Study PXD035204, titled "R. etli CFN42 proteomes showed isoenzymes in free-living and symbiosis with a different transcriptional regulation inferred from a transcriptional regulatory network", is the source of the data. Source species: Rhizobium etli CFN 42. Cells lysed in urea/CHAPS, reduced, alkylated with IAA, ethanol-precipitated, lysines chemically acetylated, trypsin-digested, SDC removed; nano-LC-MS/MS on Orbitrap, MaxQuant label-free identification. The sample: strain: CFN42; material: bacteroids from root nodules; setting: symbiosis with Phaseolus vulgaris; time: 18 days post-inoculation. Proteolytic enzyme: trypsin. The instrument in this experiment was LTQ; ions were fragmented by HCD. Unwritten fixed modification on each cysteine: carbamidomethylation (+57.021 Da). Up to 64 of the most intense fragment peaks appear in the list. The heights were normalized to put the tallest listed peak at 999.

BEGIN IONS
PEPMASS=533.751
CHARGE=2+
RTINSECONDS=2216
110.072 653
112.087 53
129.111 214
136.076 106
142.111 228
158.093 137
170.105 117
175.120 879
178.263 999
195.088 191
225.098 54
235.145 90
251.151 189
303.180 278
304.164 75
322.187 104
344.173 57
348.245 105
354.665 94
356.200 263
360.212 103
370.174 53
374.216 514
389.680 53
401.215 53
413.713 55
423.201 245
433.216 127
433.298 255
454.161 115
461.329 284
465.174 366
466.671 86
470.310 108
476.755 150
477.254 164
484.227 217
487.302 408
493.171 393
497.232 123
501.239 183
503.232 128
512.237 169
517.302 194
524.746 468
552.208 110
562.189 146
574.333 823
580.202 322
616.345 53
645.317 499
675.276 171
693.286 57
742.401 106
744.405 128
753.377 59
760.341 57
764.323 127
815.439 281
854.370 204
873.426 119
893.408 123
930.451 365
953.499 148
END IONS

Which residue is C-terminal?
Arginine, R.

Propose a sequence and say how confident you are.
[Gln->pyro-Glu]-QEDHSIAGAR
Confidence in the match: 99%

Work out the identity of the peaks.
mz,ion
175.120,y1
574.333,y6
110.072,imm H
374.216,y4
524.746,prec-H2O^2
487.302,y5
493.171,b4
465.174,a4
580.202,b5
303.180,y3
356.200,y7^2
675.276,b6-H2O
562.189,b5-H2O
158.093,y1-NH3
764.323,b7
552.208,a5
693.286,b6
413.713,y8^2
225.098,int. HS
112.087,imm R-NH3
Probable co-eluting peptide: HGLDPVCNR, charge 2, m/z 534.26; its peaks: b2 195.088, b4 423.201, y5 645.317, y6 760.341, y7 873.426, y8 930.451